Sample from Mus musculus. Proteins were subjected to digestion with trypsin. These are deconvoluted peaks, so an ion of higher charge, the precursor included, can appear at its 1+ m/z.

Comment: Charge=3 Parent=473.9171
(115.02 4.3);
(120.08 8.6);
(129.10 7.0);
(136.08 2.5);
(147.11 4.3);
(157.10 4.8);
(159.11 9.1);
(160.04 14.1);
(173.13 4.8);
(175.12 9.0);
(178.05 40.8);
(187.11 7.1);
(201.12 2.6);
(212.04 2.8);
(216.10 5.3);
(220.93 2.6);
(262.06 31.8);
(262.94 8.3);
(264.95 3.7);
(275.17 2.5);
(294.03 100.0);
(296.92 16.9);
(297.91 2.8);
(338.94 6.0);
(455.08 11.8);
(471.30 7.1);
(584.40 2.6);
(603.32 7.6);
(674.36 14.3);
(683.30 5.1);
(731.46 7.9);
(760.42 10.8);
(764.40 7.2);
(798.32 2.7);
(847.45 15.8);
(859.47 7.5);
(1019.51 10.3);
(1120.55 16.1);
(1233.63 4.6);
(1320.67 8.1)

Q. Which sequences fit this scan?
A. VSITC[Carbamidomethyl]K[Carbamidomethyl]ASQNVR, probability 0.90

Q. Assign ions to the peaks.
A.
175.12 y1
603.32 y5
674.36 y6
859.47 y7
1019.51 y8
1120.55 y9
1233.63 y10
1320.67 y11
187.11 b2
159.11 a2